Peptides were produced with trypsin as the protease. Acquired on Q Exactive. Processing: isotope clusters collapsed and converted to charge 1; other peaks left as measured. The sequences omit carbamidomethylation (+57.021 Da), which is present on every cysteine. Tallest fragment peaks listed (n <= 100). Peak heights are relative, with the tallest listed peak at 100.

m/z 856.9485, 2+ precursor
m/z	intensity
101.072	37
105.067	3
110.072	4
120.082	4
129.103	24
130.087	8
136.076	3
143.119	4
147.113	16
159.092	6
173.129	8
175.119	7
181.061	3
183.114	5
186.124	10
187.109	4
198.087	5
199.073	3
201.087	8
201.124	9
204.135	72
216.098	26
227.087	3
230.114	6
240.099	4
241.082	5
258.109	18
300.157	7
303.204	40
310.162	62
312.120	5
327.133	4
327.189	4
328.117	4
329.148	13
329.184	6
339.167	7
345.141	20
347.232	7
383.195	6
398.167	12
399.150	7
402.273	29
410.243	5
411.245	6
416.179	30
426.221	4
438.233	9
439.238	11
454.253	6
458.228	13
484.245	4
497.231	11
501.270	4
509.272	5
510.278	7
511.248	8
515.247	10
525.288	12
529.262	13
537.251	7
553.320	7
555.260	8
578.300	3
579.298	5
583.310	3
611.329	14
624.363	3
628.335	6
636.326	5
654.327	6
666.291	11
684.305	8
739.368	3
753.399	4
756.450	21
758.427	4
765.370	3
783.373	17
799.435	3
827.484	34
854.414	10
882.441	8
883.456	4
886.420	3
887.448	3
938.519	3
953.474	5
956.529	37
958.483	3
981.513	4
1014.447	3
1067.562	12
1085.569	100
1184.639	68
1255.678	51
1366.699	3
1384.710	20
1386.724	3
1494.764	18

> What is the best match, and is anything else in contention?
ISQEAVEEAK[+226.0776]VVGK
Conf.: 90%

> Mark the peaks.
101.072 Q immonium, 129.103 y1-H2O+, 130.087 y1-NH3+, 147.113 y1+, 173.129 a2+, 183.114 b2-H2O+, 186.124 y2-H2O+, 187.109 y2-NH3+, 198.087 internal-SQ-H2O, 201.087 internal-EA, 201.124 b2+, 204.135 y2+, 216.098 internal-SQ, 230.114 internal-QE-CO, 240.099 internal-QE-H2O, 258.109 internal-QE, 300.157 internal-EAV, 303.204 y3+, 327.133 internal-SQE-H2O, 329.148 internal-QEA, 329.184 b3+, 345.141 internal-SQE, 402.273 y4+, 416.179 internal-SQEA, 426.221 internal-AK[+226.0776], 454.253 internal-K[+226.0776]V, 458.228 b4+, 501.270 a5+, 511.248 b5-H2O+, 525.288 internal-AK[+226.0776]V, 529.262 b5+, 537.251 internal-EAK[+226.0776]-H2O, 553.320 internal-K[+226.0776]VV, 555.260 internal-EAK[+226.0776], 628.335 b6+, 654.327 internal-EAK[+226.0776]V, 684.305 internal-EEAK[+226.0776], 739.368 b7-H2O+, 756.450 y5+, 827.484 y6+, 886.420 b8+, 938.519 y7-H2O+, 956.529 y7+, 1067.562 y8-H2O+, 1085.569 y8+, 1184.639 y9+, 1255.678 y10+, 1366.699 y11-H2O+, 1384.710 y11+, 1494.764 y12-H2O+